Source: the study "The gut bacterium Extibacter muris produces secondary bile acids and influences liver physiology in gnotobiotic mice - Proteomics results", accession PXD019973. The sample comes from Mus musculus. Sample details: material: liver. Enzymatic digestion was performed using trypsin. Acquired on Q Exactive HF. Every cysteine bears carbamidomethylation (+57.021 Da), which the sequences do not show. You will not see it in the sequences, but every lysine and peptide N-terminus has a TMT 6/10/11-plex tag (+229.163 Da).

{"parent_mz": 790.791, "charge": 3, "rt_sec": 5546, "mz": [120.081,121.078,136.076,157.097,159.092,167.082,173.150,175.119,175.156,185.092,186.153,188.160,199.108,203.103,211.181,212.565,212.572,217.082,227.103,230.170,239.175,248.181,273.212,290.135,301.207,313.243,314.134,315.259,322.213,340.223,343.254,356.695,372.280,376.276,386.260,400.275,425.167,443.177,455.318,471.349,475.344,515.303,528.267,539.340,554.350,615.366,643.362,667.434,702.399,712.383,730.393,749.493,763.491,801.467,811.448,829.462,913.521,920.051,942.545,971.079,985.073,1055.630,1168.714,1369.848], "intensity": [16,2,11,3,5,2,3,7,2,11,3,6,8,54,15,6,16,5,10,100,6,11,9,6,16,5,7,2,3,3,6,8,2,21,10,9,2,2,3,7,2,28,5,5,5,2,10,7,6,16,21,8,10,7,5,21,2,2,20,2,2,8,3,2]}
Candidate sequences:
#1 AVDQSVLLLKPESELSPS (99%)
Chemical formula: C100[13C]8H182N22[15N]2O34; Monoisotopic mass: 2369.3459 Da; Share of listed intensity explained: 66%; Backbone bonds with an ion: 13 of 17; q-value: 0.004; Protein match: Murinoglobulin-1 (Mug1, P28665); Location: 591-608
Peak identities: y2 (203.103) | y3 (290.135) | b1 (301.207) | b2 (400.275) | b3 (515.303) | b4 (643.362) | b5 (730.393) | b6 (829.462) | b7 (942.545) | b8 (1055.630) | b9 (1168.714) | b10(2+) (763.491) | b13(2+) (920.051) | y2-H2O (185.092) | b5-H2O (712.383) | b6-H2O (811.448) | a1 (273.212) | a2 (372.280) | a4 (615.366) | a5 (702.399) | a6 (801.467) | PE-CO internal (199.108) | ES internal (217.082) | PE internal (227.103) | PES internal (314.134) | PESE internal (443.177) | KP internal (455.318) | LK internal (471.349) | cleaved tag (230.170)